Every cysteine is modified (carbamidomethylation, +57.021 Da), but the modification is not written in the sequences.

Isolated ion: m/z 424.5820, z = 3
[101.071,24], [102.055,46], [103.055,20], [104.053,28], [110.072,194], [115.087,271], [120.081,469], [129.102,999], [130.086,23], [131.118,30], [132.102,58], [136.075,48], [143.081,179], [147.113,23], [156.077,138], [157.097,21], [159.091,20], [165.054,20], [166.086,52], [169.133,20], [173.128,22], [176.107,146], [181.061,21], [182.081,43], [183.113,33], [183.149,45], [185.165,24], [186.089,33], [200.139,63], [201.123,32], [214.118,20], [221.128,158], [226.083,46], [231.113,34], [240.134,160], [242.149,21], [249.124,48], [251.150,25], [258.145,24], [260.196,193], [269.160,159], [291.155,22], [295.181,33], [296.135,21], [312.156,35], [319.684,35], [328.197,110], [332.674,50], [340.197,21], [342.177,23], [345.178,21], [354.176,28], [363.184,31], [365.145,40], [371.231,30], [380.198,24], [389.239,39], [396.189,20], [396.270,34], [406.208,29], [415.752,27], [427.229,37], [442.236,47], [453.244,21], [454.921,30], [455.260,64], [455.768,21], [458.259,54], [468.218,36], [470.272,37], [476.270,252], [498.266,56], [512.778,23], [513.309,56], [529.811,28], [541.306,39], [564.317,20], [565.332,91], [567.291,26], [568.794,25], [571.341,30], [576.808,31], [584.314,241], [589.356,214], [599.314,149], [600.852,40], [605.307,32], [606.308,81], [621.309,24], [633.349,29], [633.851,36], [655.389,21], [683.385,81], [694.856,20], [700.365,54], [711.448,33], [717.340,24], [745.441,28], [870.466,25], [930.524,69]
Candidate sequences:
1. AAAKGQGVLSEKL | almost certain, 99%
Modified residues: none; Molecular formula: C55H98N16O18; Monoisotopic mass: 1270.7245 Da; Intensity explained: 32%; Source protein: Isoform 2 of Receptor expression-enhancing protein 2 (REEP2, Q9BRK0-2); Neutral mass: 1270.724 Da; Peptide ends: one end was not made by the enzyme; Order not fixed by the main ion series: G5-Q6
Matched peaks: a2+ 115.087, y4+ 476.270, b7+ 584.314, y5+ 589.356, y2+ 260.196, b2+ 143.081, int AAKG 328.197, y11++ 565.332, b8+ 683.385, y9+ 930.524, y1+ 132.102, y4-H2O+ 458.259, Imm-E 102.055, y12++ 600.852, y3+ 389.239, y5++ 295.181, y5-H2O+ 571.341, y3-H2O+ 371.231, y10++ 529.811, y7+ 745.441, b7-NH3+ 567.291, Imm-Q 101.071, int GQGV 342.177, a8+ 655.389, int SEK 345.178, b3+ 214.118

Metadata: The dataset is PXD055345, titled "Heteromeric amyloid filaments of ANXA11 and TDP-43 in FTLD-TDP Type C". Sample: Homo sapiens. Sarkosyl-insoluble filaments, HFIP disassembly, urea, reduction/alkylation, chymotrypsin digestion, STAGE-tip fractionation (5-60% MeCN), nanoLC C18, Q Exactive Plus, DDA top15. Experimental condition: material: prefrontal cortex, sarkosyl-insoluble filament extract; clinical group: FTLD-TDP type C; extract: sarkosyl-insoluble, chymotrypsin digest; fraction: 2. Digestion enzyme: chymotrypsin. The instrument in this experiment was Q Exactive Plus; ions were fragmented by HCD.